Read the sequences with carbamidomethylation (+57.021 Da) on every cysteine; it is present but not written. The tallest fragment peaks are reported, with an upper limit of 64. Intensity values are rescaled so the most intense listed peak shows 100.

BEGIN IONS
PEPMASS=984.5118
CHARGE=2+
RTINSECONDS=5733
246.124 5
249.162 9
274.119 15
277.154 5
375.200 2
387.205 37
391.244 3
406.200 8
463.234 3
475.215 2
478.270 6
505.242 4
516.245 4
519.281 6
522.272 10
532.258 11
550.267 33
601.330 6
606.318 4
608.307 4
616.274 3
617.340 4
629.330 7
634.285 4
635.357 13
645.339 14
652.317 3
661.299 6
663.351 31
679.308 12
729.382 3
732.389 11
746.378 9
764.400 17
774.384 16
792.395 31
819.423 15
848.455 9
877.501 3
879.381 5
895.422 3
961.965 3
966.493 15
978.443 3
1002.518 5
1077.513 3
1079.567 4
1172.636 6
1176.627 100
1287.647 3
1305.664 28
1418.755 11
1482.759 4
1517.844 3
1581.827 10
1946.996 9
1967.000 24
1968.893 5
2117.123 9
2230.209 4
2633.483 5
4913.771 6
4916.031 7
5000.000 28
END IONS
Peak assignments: 732.389 = y6 | 819.423 = y7 +S | 966.493 = y8 +F | 1079.567 = y9 +I | 1176.627 = y10 +P | 1305.664 = y11 +E | 1418.755 = y12 +L | 1581.827 = y13 +Y | 274.119 = b2 +SW | 387.205 = b3 +L | 550.267 = b4 +Y | 663.351 = b5 +L | 792.395 = b6 +E | 1002.518 = b8 +PI | 1287.647 = y11-18 | 532.258 = b4-18 | 645.339 = b5-18 | 774.384 = b6-18 | 246.124 = a2 | 522.272 = a4 | 635.357 = a5 | 764.400 = a6 | 249.162 = int LY-28 | 277.154 = int LY | 406.200 = int YLE | 463.234 = int WLY | 519.281 = int LYLE
Rank 1: SWLYLEPIFSSEDIIR (confidence 99%)
Modified residues: none
Monoisotopic mass: 1967.0040 Da
Bond coverage: 9 of 15
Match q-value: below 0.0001
Observed mass: 1967.009 Da
Order not fixed by the main ion series: S1-W2, S11-R16

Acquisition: This one is from Adineta vaga. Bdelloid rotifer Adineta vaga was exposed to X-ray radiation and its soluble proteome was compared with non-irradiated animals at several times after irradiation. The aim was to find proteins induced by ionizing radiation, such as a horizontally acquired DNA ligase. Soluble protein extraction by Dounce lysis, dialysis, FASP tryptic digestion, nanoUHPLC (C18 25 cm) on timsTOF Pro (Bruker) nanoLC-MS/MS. Recorded for this sample: material: whole animal soluble protein extract. Proteins were digested with trypsin. The mass spectrometer used for acquisition was timsTOF Pro.